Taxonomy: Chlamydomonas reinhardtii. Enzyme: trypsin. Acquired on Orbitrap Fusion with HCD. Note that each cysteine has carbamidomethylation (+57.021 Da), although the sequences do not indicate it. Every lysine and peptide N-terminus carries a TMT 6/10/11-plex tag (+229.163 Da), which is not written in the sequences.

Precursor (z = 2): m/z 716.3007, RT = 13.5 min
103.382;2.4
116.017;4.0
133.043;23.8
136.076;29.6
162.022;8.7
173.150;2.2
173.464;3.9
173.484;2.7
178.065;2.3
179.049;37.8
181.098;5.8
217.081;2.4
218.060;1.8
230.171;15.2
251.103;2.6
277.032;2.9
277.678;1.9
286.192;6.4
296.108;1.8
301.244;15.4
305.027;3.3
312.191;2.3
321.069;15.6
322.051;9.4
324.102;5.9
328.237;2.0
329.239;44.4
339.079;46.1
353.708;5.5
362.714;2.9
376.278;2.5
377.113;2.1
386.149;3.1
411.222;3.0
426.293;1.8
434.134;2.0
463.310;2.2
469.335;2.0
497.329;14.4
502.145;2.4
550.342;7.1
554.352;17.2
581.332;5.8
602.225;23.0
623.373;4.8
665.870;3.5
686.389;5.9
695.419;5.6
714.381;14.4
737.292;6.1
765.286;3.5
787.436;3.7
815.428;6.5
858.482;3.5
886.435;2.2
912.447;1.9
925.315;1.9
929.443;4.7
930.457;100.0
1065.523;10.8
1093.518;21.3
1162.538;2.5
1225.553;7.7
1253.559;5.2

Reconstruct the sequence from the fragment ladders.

Charge 2+ and m/z 716.3007 put the neutral mass of the precursor at 1430.587 Da.

y ladder, read from the C-terminal end, beginning with water plus a proton (19.018):
y1 179.049: +160.031 = C(+57.02)
y2 339.079: +160.030 = C(+57.02)
y3 502.145: +163.066 = Y
From: last y ion; to: whole peptide (MH+); difference: 929.45 = an unassigned stretch

b ions in order from the N-terminus, measured from a proton (1.007):
b1 329.239: +328.232 = V with the terminal +229.16
b2 426.293: +97.054 = P
b3 497.329: +71.036 = A
b4 554.352: +57.023 = G
b5 714.381: +160.029 = C(+57.02)
b6 815.428: +101.047 = T
b7 930.457: +115.029 = D
b8 1093.518: +163.061 = Y
b9 1253.559: +160.041 = C(+57.02)
From: last b ion; to: whole peptide (MH+ - H2O); difference: 160.02 = C(+57.02)

With a calculated mass of 1430.583 Da, VPAGCTDYCC is the matched peptide.

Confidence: confident, 99%
Annotation: 930.457: b7, 339.079: y2, 329.239: b1, 179.049: y1, 136.076: Y immonium, 133.043: C(cam) immonium, 602.225: int PAGCTD, 1093.518: b8, 554.352: b4, 321.069: y2-H2O, 301.244: a1, 230.171: tag ion, 714.381: b5, 497.329: b3, 1065.523: a8, 1225.553: a9, 815.428: b6, 324.102: int YC, 686.389: a5, 1253.559: b9, 787.436: a6, 386.149: int PAGC, 217.081: int TD, 502.145: y3, 377.113: int CTD, 434.134: int GCTD, 469.335: a3, 912.447: b7-H2O, 296.108: int YC-CO, 218.060: int GC, 426.293: b2